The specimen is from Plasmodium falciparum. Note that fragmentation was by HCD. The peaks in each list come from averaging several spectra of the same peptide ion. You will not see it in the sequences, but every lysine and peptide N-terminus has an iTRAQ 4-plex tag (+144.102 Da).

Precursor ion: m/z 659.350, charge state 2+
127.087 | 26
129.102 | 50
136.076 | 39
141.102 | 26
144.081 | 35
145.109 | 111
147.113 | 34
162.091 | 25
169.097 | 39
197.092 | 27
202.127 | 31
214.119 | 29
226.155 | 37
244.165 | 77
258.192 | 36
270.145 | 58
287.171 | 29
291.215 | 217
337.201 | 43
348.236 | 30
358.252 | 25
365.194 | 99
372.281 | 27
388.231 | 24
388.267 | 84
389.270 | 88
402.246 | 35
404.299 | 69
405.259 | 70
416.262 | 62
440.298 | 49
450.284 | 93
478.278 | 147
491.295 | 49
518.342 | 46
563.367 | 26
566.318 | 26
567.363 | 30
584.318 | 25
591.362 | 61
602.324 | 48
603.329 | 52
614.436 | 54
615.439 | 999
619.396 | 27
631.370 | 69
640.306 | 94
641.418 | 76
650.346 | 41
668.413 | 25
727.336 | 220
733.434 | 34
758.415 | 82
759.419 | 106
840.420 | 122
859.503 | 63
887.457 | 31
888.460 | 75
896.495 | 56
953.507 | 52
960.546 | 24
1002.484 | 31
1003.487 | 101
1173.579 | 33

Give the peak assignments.
y6 640.306 | y7 +S 727.336 | y8 +I 840.420 | y9 +L 953.507 | b2 +GY 365.194 | b3 +L 478.278 | b4 +I 591.362 | a2 337.201 | a3 450.284 | a4 563.367 | precursor-H2O 2+ 650.346 | immonium Y 136.076 | whole tag 145.109

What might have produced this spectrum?
* GYLISGSSYAR (prob. 99%)